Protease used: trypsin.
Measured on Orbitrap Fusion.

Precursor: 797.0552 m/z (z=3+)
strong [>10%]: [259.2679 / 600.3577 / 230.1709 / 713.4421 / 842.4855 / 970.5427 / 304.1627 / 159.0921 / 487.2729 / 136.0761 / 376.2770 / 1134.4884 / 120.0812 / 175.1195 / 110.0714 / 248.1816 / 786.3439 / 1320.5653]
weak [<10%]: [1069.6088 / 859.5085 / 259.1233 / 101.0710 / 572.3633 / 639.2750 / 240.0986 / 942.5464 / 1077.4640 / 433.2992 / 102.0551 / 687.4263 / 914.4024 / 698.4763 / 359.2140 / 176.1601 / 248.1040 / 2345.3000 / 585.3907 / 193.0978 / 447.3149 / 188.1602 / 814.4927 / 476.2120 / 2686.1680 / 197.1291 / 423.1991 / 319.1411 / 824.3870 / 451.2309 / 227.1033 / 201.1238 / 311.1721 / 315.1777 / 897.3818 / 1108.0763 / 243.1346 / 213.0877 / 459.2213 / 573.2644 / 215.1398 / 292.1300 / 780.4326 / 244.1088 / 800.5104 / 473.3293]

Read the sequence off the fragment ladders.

The neutral mass calculated from the precursor m/z 797.0552 and charge 3+ is 2388.144 Da.

y ions in order from the C-terminus, measured from water plus a proton (19.018):
y1 175.1195: +156.1017 = R
y2 304.1627: +129.0432 = E
y4 476.2120: +172.0493 = a gap that could be D + G
y5 639.2750: +163.0630 = Y
y6 786.3439: +147.0689 = F
y7 914.4024: +128.0585 = Q
y8 1077.4640: +163.0616 = Y
y9 1134.4884: +57.0244 = G
y10 1320.5653: +186.0769 = W
From: last y ion; to: whole peptide (MH+); difference: 1068.59 = residues left unassigned

b series from the N-terminal end, starting value H+ (1.007):
b1 359.2140: +358.2067 = E with the terminal +229.16
b2 487.2729: +128.0589 = Q
b3 600.3577: +113.0848 = L/I
b4 713.4421: +113.0844 = L/I
b5 842.4855: +129.0434 = E
b6 970.5427: +128.0572 = Q
b7 1069.6088: +99.0661 = V

From these steps alone: [TMT6plex]-EQLLEQVWGYQFY(172.0493 Da)ER. Each L may be isoleucine.

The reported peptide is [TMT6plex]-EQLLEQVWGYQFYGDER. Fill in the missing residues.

172.0493 = GD (calculated 172.048)
Whole peptide: calculated 2388.159 Da, measured 2388.144.

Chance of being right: 0.90
Peaks accounted for:
mz,ion
101.0710,immonium Q
102.0551,immonium E
120.0812,immonium F
136.0761,immonium Y
159.0921,immonium W
175.1195,y1
215.1398,int LE-CO
230.1709,intact tag
243.1346,int LE
244.1088,int WG
292.1300,int YQ
304.1627,y2
359.2140,b1
476.2120,y4
487.2729,b2
572.3633,a3
600.3577,b3
639.2750,y5
713.4421,b4
786.3439,y6
814.4927,a5
842.4855,b5
897.3818,y7-NH3
914.4024,y7
942.5464,a6
970.5427,b6
1069.6088,b7
1077.4640,y8
1134.4884,y9
1320.5653,y10